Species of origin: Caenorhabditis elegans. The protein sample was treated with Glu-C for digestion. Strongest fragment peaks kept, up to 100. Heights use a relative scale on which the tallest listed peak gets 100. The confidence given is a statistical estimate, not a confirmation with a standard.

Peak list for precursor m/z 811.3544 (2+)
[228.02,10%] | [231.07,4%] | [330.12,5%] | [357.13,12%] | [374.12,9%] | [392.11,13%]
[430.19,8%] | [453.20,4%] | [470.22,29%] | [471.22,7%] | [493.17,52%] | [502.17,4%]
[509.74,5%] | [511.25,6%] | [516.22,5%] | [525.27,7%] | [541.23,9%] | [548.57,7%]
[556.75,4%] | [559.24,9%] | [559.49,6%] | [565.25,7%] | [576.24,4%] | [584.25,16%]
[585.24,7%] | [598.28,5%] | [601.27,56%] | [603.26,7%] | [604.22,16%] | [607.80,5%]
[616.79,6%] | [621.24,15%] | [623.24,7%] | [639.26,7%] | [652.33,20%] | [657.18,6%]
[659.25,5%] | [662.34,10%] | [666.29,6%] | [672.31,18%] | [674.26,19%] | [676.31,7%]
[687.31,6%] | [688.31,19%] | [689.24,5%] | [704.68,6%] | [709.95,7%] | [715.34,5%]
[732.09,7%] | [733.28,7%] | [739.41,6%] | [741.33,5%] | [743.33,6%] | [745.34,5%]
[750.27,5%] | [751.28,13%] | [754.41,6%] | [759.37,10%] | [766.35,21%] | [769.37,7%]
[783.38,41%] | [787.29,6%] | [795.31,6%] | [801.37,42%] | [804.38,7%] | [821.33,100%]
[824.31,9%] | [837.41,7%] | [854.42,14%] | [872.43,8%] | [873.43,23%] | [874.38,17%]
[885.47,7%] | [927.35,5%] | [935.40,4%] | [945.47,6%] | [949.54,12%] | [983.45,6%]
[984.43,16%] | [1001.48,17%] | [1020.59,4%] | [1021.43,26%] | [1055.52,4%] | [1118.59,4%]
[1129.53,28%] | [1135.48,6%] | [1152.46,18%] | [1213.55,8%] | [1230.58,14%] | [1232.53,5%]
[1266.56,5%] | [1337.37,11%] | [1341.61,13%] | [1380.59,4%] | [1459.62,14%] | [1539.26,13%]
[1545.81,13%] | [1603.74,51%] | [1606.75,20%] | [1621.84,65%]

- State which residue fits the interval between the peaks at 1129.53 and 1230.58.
  Subtraction gives 101.05, which matches the residue mass of threonine (T) (101.05).

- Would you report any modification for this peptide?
  Negative.

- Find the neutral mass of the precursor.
  Subtract 1.00728 from the m/z and multiply the result by 2: 1620.694 Da.

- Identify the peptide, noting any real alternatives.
  NQNLMSIAEQTEDE
Estimated probability: 99%

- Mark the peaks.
    374.12 y3-H2O
  493.17 y4
  584.25 b5-NH3
  601.27 b5
  604.22 y5-NH3
  621.24 y5
  688.31 b6
  750.27 y6
  783.38 b7-H2O
  821.33 y7
  854.42 b8-H2O
  872.43 b8
  983.45 b9-H2O
  984.43 b9-NH3
  1001.48 b9
  1021.43 y9
  1129.53 b10
  1152.46 y10
  1213.55 b11-NH3
  1230.58 b11
  1341.61 b12-H2O

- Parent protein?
  Small ribosomal subunit protein uS5m (mrps-5, Q93425), residues 81 to 94.

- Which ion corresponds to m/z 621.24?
  For m/z 621.24, the assignment is y5: the last 5 residues (QTEDE), charge 1+.

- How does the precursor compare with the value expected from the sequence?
  Since the calculated m/z is 811.3541, the error works out to +0.3 ppm.

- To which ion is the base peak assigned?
  m/z 821.33 is identified as y7, representing the last 7 residues (AEQTEDE), charge 1+.